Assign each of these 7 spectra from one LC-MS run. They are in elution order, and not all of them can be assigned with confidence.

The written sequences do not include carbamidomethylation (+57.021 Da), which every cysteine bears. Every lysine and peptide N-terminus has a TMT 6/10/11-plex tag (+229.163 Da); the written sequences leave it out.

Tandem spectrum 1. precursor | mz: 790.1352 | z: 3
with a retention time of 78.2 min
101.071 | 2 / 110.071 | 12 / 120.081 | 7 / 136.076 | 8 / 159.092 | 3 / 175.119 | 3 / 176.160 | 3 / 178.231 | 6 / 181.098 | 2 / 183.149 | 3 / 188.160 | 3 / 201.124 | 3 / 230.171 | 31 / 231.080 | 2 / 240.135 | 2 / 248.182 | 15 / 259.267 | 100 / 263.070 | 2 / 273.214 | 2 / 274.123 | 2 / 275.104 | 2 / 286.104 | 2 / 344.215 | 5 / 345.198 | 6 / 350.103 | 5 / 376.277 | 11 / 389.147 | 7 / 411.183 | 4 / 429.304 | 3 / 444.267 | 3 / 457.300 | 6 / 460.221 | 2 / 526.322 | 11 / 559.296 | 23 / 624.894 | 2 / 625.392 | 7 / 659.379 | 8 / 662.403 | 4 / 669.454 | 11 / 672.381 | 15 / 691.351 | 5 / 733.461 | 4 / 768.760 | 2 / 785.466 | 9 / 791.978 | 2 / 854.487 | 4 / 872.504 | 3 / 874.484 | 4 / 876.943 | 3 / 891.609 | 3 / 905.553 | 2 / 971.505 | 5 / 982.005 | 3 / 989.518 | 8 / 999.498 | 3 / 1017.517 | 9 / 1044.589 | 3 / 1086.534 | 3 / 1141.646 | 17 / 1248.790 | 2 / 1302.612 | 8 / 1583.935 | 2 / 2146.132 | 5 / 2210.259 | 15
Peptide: DVDLISFTGGIETGKK isolated at M+1
Match probability: 0.99
Organism: Bacillus subtilis
Matched peaks: whole tag = 230.171, b3 = 559.296, b4 = 672.381, y1 = 376.277, b5 = 785.466, imm. F = 120.081, b1 = 345.198, b6-H2O = 854.487, b6 = 872.504, b2 = 444.267, y4 = 891.609, y11++ = 791.978

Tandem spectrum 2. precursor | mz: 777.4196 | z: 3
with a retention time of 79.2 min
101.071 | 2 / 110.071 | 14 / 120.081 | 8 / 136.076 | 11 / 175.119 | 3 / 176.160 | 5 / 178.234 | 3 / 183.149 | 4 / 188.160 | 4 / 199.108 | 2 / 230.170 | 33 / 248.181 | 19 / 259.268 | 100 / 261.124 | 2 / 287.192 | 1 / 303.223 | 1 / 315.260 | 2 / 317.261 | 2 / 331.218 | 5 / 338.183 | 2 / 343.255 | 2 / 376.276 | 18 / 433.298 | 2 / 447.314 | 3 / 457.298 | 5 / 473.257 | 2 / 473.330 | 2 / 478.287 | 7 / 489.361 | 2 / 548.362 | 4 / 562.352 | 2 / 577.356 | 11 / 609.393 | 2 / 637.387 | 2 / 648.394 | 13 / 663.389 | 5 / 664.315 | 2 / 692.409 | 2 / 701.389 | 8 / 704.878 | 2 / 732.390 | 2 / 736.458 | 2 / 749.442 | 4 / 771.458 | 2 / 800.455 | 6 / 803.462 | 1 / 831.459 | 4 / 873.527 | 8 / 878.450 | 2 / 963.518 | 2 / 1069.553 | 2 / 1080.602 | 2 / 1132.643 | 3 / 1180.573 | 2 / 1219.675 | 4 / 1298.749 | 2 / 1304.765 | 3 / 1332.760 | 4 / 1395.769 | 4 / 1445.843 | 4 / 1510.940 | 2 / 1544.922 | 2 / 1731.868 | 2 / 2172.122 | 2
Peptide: LNPM(ox)VYCGLYPIDTAK isolated at M+1
Match probability: 0.98
Organism: Bacillus subtilis
Matched peaks: whole tag = 230.170, y1 = 376.276, imm. Y = 136.076, b4 = 701.389, y6 = 873.527, b5 = 800.455, y4 = 663.389, b2 = 457.298, y3 = 548.362, y2 = 447.314, y8-NH3 = 1132.643, a1 = 315.260, b1 = 343.255, b8 = 1180.573, b5-CH4SO = 736.458, b6 = 963.518, b4-CH4SO = 637.387

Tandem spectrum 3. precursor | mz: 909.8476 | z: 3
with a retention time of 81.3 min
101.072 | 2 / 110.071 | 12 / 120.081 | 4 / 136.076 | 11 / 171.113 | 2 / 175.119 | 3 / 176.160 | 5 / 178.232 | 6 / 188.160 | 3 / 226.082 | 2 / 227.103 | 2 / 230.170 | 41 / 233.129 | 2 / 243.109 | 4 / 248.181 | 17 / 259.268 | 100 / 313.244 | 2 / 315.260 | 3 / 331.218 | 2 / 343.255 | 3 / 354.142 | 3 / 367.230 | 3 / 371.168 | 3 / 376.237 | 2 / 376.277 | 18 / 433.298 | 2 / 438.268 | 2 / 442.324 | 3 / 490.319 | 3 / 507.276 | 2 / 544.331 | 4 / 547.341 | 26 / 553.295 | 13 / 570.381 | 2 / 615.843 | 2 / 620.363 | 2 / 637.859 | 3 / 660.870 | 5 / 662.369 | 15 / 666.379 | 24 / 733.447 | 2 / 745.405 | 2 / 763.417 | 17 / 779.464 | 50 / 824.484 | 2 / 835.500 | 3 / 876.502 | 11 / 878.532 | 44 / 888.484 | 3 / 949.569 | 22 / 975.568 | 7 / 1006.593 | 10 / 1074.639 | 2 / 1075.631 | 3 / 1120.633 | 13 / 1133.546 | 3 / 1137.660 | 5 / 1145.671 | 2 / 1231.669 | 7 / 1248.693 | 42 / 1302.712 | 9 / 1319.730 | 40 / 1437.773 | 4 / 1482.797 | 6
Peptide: HADIIVAGNQAYVAVVLTN(deam)GNK isolated at M+1
Match probability: 0.90
Organism: Bacillus subtilis
Matched peaks: b5 = 779.464, b6 = 878.532, b10 = 1248.693, whole tag = 230.170, b11 = 1319.730, y3 = 547.341, b4 = 666.379, b7 = 949.569, y1 = 376.277, y5 = 763.417, y4 = 662.369, b3 = 553.295, b9 = 1120.633, imm. H = 110.071, imm. Y = 136.076, y6 = 876.502, b8 = 1006.593, b11-NH3 = 1302.712, y7 = 975.568, b10-NH3 = 1231.669, b12 = 1482.797, internal NQ = 243.109, y2 = 490.319, internal AGNQ = 371.168, b1 = 367.230, imm. Q = 101.072, y9 = 1145.671, b2 = 438.268, internal VA = 171.113, b10-H2O++ = 615.843, y8 = 1074.639, y5-H2O = 745.405

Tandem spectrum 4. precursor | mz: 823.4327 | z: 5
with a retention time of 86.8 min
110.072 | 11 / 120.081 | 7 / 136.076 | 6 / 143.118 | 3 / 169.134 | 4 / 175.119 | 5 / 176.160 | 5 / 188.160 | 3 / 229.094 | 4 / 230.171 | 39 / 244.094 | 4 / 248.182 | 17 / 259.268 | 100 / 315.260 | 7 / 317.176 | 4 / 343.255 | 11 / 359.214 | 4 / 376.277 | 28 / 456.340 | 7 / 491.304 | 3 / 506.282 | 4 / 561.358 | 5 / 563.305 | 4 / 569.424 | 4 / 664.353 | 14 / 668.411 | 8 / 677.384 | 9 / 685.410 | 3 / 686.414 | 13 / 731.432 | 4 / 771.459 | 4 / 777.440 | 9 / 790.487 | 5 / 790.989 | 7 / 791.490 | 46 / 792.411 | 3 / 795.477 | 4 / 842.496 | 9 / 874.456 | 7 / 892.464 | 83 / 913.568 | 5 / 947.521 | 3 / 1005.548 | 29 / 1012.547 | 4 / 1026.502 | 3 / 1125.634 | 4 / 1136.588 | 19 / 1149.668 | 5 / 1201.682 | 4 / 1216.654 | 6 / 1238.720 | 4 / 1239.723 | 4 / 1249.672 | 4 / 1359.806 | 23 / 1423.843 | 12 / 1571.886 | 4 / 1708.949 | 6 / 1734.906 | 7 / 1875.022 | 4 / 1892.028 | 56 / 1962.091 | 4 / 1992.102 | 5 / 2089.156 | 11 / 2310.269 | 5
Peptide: EFGTLDIMINNAGLENPVPSHEMPLKDWEK isolated at M+1
Match probability: 0.25
Runners-up: EFGTLDIMINNAGLEN(deam)PVPSHEMPLKDWEK 0.20; EFGTLDIMINN(deam)AGLENPVPSHEMPLKDWEK 0.20; EFGTLDIMIN(deam)NAGLENPVPSHEMPLKDWEK 0.20
Matched peaks for the leading candidate: b6 = 892.464, whole tag = 230.171, b7 = 1005.548, y1 = 376.277, b8 = 1136.588, b4 = 664.353, imm. H = 110.072, b5 = 777.440, imm. F = 120.081, b6-H2O = 874.456, b1 = 359.214, b9 = 1249.672, b3 = 563.305, b2 = 506.282

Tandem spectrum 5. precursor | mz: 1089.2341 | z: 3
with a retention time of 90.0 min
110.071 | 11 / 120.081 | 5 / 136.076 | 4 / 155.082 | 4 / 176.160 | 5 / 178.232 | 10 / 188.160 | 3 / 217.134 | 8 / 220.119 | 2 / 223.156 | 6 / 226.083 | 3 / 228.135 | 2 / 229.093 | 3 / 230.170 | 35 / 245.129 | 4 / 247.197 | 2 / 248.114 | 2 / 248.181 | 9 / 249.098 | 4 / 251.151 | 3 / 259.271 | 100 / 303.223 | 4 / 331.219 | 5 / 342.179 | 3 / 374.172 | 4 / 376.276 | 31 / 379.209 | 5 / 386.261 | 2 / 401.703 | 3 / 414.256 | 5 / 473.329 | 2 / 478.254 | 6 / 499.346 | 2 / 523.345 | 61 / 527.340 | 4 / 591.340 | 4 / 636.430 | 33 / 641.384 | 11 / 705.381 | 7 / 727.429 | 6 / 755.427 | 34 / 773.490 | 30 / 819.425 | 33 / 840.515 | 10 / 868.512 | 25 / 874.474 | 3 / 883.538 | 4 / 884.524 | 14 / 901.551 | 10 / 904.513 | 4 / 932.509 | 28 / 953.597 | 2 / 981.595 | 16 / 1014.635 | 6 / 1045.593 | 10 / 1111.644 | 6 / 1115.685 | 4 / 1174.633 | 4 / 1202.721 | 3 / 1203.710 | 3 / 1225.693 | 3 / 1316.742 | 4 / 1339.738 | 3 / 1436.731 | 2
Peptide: TM(ox)LNNIIENNDGPFENSTIQHIFK isolated at M+2
Match probability: 0.95
Organism: Bacillus subtilis
Matched peaks: y2 = 523.345, whole tag = 230.170, b5-CH4SO = 755.427, b5 = 819.425, y3 = 636.430, y1 = 376.276, y4 = 773.490, b6 = 932.509, b6-CH4SO = 868.512, b7-CH4SO = 981.595, y5-NH3 = 884.524, imm. H = 110.071, b4-CH4SO = 641.384, y5 = 901.551, b7 = 1045.593, internal PF-CO = 217.134, b4 = 705.381, y6 = 1014.635, b2 = 478.254, internal HI-CO = 223.156, b1 = 331.219, internal IQH = 379.209, imm. F = 120.081, b2-CH4SO = 414.256, y7 = 1115.685, b3 = 591.340, b8 = 1174.633, internal PF = 245.129, b3-CH4SO = 527.340, internal PFE = 374.172, a1 = 303.223, a6 = 904.513, internal GP = 155.082, y8 = 1202.721, internal HI = 251.151, internal NN = 229.093, internal LNN = 342.179, internal LN = 228.135

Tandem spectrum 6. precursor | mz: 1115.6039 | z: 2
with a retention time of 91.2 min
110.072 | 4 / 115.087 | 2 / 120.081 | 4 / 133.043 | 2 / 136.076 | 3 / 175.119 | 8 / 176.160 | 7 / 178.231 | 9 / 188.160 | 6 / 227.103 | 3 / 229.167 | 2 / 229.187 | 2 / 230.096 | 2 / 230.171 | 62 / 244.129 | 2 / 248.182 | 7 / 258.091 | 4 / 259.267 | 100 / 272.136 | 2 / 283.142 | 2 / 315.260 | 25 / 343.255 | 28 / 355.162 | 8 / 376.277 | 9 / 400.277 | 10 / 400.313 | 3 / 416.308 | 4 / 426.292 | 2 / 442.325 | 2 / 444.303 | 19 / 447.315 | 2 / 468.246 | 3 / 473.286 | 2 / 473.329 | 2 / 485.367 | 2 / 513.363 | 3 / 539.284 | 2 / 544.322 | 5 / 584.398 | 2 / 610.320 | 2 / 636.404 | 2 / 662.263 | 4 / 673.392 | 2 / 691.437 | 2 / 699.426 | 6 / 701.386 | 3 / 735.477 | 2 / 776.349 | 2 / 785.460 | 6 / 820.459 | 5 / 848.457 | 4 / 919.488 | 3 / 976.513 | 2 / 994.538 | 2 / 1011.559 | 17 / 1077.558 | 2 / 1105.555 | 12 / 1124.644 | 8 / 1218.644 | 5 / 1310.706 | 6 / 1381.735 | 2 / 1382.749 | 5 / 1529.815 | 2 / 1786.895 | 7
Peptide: ITPCFAGELPEQLAALNR isolated at M+1
Match probability: 0.99
Organism: Bacillus subtilis
Matched peaks: whole tag = 230.171, b1 = 343.255, a1 = 315.260, b2 = 444.303, y9 = 1011.559, b8 = 1105.555, internal PEQ = 355.162, y1 = 175.119, y10 = 1124.644, y7 = 785.460, y12 = 1310.706, b9 = 1218.644, a5 = 820.459, y13 13C = 1382.749, y5 = 544.322, imm. F = 120.081, a2 = 416.308, b5 = 848.457, internal PCFAGE = 662.263, b6 = 919.488, internal LPEQ = 468.246, a3 = 513.363, b4 = 701.386, internal PEQLA = 539.284, y4 = 473.286, y2-NH3 = 272.136, internal PEQLAA = 610.320, y9-NH3 = 994.538, b2-H2O = 426.292, b7 = 976.513, a4 = 673.392, a8 = 1077.558, imm. C(cam) = 133.043, y13 = 1381.735

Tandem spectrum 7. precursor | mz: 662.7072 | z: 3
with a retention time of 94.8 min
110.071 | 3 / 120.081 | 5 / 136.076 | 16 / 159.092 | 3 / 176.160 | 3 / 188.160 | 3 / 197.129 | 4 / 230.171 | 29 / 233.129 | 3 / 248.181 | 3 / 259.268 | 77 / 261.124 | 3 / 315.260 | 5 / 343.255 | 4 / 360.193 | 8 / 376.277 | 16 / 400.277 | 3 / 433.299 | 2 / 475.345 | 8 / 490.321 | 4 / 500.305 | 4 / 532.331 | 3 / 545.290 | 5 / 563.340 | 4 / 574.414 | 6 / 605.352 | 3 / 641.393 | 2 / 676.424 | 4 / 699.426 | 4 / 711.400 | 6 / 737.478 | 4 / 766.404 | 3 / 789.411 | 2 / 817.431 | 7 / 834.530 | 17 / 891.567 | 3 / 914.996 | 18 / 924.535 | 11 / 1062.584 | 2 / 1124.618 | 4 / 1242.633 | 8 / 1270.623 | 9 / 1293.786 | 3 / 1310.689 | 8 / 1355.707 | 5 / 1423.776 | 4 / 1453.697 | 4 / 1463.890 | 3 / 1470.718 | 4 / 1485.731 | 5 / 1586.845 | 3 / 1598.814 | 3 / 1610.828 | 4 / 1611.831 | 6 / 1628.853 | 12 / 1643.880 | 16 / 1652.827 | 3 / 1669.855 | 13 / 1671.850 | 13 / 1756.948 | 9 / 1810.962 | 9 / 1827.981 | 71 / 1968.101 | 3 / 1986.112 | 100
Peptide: LGYLWAEGELINK with a sodium ion in place of a proton (+21.982 Da); the site is not settled
Match probability: 0.90
Organism: Bacillus subtilis
Matched peaks: precursor = 1986.112, whole tag = 230.171, imm. Y = 136.076, y1 = 376.277, y12 = 1643.880, y6 = 924.535, b9 = 1270.623, y9 = 1310.689, a9 = 1242.633, b12 13C = 1611.831, a1 = 315.260, b3 = 563.340, b1 = 343.255, y10 = 1423.776, y8 = 1124.618, b4 = 676.424, b12 = 1610.828, y2 = 490.321, imm. W = 159.092, y11 = 1586.845, b2 = 400.277, b7 = 1062.584

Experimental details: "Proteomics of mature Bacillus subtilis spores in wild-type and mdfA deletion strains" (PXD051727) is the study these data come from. Sample source (organism): Bacillus subtilis PY79. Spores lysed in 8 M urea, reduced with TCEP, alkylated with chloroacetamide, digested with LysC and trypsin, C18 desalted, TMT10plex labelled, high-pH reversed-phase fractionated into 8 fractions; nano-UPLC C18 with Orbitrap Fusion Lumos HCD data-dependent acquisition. Sample conditions: strain: PY79; material: mature spores; extract: high pH reversed-phase peptide fraction; fraction: 5. The protease here was trypsin.